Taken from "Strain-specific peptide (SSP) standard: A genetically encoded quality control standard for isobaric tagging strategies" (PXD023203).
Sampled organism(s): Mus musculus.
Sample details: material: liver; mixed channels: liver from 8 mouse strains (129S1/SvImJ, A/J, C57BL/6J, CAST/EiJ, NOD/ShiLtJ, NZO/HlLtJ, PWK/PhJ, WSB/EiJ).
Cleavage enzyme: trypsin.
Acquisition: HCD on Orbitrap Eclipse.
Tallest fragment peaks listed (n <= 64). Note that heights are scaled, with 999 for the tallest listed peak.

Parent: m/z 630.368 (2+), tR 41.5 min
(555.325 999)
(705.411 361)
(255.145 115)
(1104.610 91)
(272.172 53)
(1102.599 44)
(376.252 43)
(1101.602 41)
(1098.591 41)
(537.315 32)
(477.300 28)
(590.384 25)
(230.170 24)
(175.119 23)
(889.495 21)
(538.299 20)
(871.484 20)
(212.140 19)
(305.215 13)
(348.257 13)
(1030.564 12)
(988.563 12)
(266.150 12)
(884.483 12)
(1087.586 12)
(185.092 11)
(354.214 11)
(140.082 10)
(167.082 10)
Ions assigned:
y1: 175.119
y2: 272.172
y5: 555.325
y8: 884.483
b1: 376.252
b2: 477.300
b3: 590.384
b4: 705.411
b6: 889.495
b7: 988.563
y2-NH3: 255.145
y3-NH3: 354.214
y5-H2O: 537.315
y5-NH3: 538.299
b6-H2O: 871.484
a1: 348.257
int(PS-H2O): 167.082
int(PS): 185.092
intact tag: 305.215
Peptide call: (+304.21)-ATLDPSVPR
Confidence in the match: near certain
Calculated mass: 1258.7206 Da
Protein: Cytochrome P450 2B10 (Cyp2b10, P12791)
Protein positions: 254-262
Residues the ladder does not order: P5-S6